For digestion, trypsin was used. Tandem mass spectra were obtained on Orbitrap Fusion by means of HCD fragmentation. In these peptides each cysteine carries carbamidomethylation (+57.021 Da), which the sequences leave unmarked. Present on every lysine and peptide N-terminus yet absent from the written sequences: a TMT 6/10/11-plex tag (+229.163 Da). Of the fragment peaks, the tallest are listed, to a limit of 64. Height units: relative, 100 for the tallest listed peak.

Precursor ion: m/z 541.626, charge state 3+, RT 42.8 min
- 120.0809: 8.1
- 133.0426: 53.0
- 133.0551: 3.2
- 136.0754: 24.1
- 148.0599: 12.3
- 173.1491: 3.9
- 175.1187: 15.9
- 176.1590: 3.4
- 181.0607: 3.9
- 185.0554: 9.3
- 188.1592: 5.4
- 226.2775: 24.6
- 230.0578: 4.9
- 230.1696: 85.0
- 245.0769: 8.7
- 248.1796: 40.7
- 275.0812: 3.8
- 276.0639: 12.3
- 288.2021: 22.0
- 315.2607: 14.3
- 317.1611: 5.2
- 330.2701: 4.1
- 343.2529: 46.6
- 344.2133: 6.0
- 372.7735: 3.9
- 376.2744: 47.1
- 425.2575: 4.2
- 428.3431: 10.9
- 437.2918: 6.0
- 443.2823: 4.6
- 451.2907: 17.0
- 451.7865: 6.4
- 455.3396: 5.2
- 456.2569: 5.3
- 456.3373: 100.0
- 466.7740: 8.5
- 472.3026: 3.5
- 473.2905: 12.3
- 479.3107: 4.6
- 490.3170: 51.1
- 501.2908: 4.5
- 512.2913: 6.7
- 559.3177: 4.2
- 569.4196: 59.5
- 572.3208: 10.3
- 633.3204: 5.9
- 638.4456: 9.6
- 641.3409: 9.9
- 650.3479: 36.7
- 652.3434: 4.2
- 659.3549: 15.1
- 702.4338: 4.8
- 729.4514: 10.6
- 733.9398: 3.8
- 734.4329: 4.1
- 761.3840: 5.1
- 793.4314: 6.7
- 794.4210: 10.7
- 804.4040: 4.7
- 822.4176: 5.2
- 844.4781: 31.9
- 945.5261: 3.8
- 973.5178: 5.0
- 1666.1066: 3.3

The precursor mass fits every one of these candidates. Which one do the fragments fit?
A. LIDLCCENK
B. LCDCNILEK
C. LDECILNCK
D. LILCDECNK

Option D, LILCDECNK. b and y ions matched: 5 for A, 2 for B, 4 for C and 9 for D.

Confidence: 99%
Matched peaks: 376.27 y1, 490.32 y2, 650.35 y3, 343.25 b1, 456.34 b2, 569.42 b3, 729.45 b4, 844.48 b5, 973.52 b6, 473.29 y2-NH3, 633.32 y3-NH3, 317.16 y3-NH3++, 761.38 y4-H2O, 315.26 a1, 428.34 a2, 945.53 a6, 245.08 internal DE, 275.08 internal CN, 276.06 internal CD, 133.04 C(cam) immonium, 230.17 tag ion